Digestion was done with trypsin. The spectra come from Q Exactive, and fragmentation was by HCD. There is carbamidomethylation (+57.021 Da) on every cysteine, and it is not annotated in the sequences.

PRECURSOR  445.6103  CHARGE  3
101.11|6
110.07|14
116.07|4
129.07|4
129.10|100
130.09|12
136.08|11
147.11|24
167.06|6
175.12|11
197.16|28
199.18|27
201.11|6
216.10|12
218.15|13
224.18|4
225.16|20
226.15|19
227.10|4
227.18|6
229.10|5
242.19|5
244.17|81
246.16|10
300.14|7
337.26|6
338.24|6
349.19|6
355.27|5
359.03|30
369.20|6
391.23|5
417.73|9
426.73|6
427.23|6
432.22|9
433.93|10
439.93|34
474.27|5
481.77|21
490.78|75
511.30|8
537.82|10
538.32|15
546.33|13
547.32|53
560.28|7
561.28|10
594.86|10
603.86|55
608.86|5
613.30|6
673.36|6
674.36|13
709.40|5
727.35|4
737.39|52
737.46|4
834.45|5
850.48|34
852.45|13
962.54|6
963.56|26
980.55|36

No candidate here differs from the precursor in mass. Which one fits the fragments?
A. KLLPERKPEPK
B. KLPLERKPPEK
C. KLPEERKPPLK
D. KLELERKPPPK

Choice A, KLLPERKPEPK. Counting the matched b and y ions gives 11 for A, 6 for B, 6 for C and 7 for D.

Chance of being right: 99%
Explained peaks: 101.11 = a1 | 129.10 = y1-H2O | 130.09 = y1-NH3 | 147.11 = y1 | 199.18 = internal LL-CO | 218.15 = b4-NH3(2+) | 224.18 = b2-H2O | 225.16 = b2-NH3 | 226.15 = y2-H2O | 227.10 = internal PE | 227.18 = internal LL | 242.19 = b2 | 244.17 = y2 | 337.26 = b3-H2O | 338.24 = b3-NH3 | 355.27 = b3 | 439.93 = p-NH3(3+) | 481.77 = y8-H2O(2+) | 490.78 = y8(2+) | 511.30 = internal PERK | 537.82 = b9-NH3(2+) | 538.32 = y9-H2O(2+) | 546.33 = b9(2+) | 547.32 = y9(2+) | 594.86 = b10(2+) | 603.86 = y10(2+) | 737.39 = internal PERKPE | 737.46 = b6 | 962.54 = y8-H2O | 980.55 = y8